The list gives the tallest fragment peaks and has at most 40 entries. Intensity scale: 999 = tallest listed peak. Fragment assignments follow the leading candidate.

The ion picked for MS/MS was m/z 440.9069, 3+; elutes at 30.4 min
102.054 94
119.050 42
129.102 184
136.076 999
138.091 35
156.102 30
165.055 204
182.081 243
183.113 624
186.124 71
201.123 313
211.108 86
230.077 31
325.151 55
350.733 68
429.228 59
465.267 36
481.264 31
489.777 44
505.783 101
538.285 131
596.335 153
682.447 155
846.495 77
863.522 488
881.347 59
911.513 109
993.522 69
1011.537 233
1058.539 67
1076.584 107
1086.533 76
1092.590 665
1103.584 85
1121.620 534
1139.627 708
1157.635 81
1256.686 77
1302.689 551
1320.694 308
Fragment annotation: a1 102.05 | imm(Y) 136.08 | y1 182.08 | internal-GK 186.12 | a2 201.12 | b2-H2O 211.11 | internal-ND 230.08 | b3-H2O 325.15 | y8-NH3^2 481.26 | y8^2 489.78 | y9-NH3^2 538.29 | y10^2 596.34 | y7-NH3 846.50 | y7 863.52 | b9-H2O 993.52 | b9 1011.54 | y9 1092.59 | b10-H2O 1121.62 | b10 1139.63
Peptide call: EVNDARRIGKY
Posterior probability: 0.99
Molecular formula: C56H93N19O18; Intensity explained: 62%; Cleavages seen: 6 of 10; From protein: Procollagen C-endopeptidase enhancer 2 (PCOLCE2, Q9UKZ9); Neutral mass: 1319.699 Da; Residues the ladder does not order: A5-G9

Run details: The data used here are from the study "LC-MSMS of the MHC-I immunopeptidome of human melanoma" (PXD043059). Source organism: Homo sapiens. Recorded for this sample: extract: MHC class I immunoprecipitated peptides. The peptides were analyzed without enzymatic digestion. Data were collected on orbitrap.